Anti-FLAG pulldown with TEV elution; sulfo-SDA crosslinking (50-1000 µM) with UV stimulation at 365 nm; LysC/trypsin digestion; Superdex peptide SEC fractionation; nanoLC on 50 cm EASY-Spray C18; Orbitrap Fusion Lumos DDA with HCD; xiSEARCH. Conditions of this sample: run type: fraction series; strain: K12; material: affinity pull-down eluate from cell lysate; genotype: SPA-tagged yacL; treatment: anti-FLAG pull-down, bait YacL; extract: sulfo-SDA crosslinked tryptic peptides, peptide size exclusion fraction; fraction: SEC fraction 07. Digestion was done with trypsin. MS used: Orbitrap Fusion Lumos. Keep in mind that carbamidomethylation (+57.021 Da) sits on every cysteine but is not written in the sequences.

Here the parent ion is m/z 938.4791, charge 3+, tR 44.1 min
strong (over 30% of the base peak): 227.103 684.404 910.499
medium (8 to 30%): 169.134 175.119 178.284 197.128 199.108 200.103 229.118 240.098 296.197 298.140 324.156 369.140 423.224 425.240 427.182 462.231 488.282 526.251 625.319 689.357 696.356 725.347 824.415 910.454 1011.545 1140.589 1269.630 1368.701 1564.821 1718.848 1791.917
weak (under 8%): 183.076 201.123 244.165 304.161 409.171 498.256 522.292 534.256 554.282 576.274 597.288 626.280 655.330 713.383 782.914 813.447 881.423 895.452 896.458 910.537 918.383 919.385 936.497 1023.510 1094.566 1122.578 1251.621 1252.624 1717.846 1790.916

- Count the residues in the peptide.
  26 amino acid residues.

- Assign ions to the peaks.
  y1 at 175.119, y2 at 304.161, y4 at 488.282, y6 at 684.404, y7 at 813.447, y8 at 910.499, y9 at 1011.545, y10 at 1140.589, y11 at 1269.630, y12 at 1368.701, y14 at 1564.821, y14^2+ at 782.914, y16 at 1790.916, b2 at 200.103, b6 at 626.280, b7 at 725.347, b8 at 824.415, b9 at 895.452, b10 at 1023.510, y10-H2O at 1122.578, y11-H2O at 1251.621, b2-NH3 at 183.076, b4-NH3 at 409.171, PV-CO internal at 169.134, PV internal at 197.128, TP internal at 199.108, EV-CO internal at 201.123, PE internal at 227.103, EV internal at 229.118, PVV internal at 296.197, PEA internal at 298.140, PEP internal at 324.156, PEPV internal at 423.224, EPVV internal at 425.240, PEAE internal at 427.182, PEPVV internal at 522.292, PEAEV internal at 526.251, PVVEE internal at 554.282, PEAEVV internal at 625.319, PVVEET internal at 655.330, b9 13C at 896.458, y11-H2O 13C at 1252.624, y16 13C at 1791.917

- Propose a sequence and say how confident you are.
  #1 AQPEAEVVAQPEPVVEETPEPVAIER	99%

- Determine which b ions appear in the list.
  b2, b6, b7, b8, b9 and b10.